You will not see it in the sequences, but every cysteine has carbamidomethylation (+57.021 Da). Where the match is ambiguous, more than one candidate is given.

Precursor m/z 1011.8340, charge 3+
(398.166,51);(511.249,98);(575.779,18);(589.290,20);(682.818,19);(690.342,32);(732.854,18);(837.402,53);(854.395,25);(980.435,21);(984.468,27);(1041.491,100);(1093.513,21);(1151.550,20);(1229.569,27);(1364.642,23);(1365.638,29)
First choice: DPANLPWGELGVDVVLESTGFFTNADAAK
Chance of being right: 0.90
Calculated monoisotopic mass: 3032.4767 Da
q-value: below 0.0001
Protein: Glyceraldehyde-3-phosphate dehydrogenase (RAM_14220, A0A9R0NVE4)
Location: 80-108
Protein's organism: Amycolatopsis mediterranei
Order not fixed by the main ion series: D1-N4, P6-E9, G11-D13, V14-E17, S18-T19, N24-K29
Peak assignments: b4 (398.166); b5 (511.249); y6 (589.290); y7 (690.342); y8 (837.402); b9 (980.435); y9 (984.468); y10 (1041.491); b10 (1093.513); y12 (1229.569); b13 (1364.642); b13 isotope (1365.638)

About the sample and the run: Species of origin: Amycolatopsis mediterranei S699. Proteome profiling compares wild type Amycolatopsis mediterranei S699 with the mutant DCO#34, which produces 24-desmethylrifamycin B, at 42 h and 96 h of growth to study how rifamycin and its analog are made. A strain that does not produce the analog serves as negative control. Conditions of this sample: material: cells. Enzyme used for proteolysis: trypsin. The measurements were made on Q Exactive.